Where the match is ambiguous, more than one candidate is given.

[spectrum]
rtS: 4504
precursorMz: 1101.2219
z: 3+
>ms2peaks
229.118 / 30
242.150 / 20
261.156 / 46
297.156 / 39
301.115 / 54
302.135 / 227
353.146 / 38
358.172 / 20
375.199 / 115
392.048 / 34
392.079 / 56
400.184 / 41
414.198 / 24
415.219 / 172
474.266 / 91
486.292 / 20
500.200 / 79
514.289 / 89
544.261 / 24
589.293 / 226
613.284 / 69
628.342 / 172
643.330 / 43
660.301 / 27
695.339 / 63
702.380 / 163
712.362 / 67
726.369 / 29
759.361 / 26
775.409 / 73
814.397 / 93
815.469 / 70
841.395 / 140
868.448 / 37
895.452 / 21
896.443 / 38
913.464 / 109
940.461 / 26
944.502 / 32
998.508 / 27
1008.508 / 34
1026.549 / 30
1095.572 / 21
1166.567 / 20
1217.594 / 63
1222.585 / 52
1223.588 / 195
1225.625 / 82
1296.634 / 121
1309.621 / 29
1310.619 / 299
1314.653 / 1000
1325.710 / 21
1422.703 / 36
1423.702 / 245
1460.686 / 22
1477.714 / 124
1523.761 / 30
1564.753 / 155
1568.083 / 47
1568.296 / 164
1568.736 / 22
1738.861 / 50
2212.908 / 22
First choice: SDVLVENGVIQAVGENLSYPDGTEIIDVNNK (confidence 0.99)
Mods: none
Chemical formula: C142H229N37O53
Calculated monoisotopic mass: 3300.6361 Da
Precursor error: +2.3 ppm
Share of listed intensity explained: 60%
Bonds covered: 19 of 30
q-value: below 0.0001
Protein: dihydropyrimidinase (A0A3Q0KI64)
Protein positions: 27-57
Interpreted peaks: 242.150 [internal-IQ], 261.156 [y2], 301.115 [internal-ENG], 302.135 [b3], 358.172 [y3-NH3], 375.199 [y3], 400.184 [internal-VENG], 414.198 [internal-GENL], 415.219 [b4], 474.266 [y4], 486.292 [a5], 500.200 [internal-PDGTE], 514.289 [b5], 589.293 [y5], 613.284 [internal-PDGTEI], 643.330 [b6], 702.380 [y6], 814.397 [b8], 815.469 [y7], 895.452 [b9-H2O], 896.443 [y16²⁺], 913.464 [b9], 944.502 [y8], 1026.549 [b10], 1217.594 [y11], 1296.634 [y12-H2O], 1314.653 [y12], 1460.686 [y13-NH3], 1477.714 [y13], 1564.753 [y14]
Another precursor seems to contribute: DLYANTVLSGGTTMFPGIADR (2+), giving 229.118 [b2], 628.342 [y6], 775.409 [y7], 1222.585 [y12], 1309.621 [y13], 1422.703 [y14]

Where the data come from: The biological source of the sample is Schistosoma mansoni. The sample: material: esophageal fragment; time: adult, 45 days after mouse infection. Proteins were digested with trypsin.